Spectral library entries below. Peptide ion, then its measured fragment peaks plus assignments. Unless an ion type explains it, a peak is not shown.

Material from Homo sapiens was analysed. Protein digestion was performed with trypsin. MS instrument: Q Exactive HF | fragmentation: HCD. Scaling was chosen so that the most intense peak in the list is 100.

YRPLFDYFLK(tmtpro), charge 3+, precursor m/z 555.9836
120.081: 100% imm(F), 136.076: 54% imm(Y), 183.149: 7% internal-PL-CO, 211.144: 6% internal-PL, 251.103: 3% internal-DY-CO
263.103: 3% internal-FD, 279.098: 1% internal-DY, 282.706: 2% y2(2+), 283.145: 3% internal-YF-CO, 303.145: 15% b2-NH3
305.215: 5% cleaved tag, 311.139: 1% internal-YF, 320.172: 10% b2, 358.214: 2% internal-PLF, 434.292: 1% y1-NH3
451.321: 84% y1, 473.240: 6% internal-PLFD, 502.316: 3% a4, 530.309: 5% b4, 564.405: 40% y2
636.303: 1% internal-PLFDY, 649.383: 2% a5, 677.379: 3% b5, 711.474: 6% y3, 792.405: 80% b6
927.474: 6% a7, 955.469: 23% b7, 1074.542: 14% a8, 1102.542: 7% b8
P(correct): 99%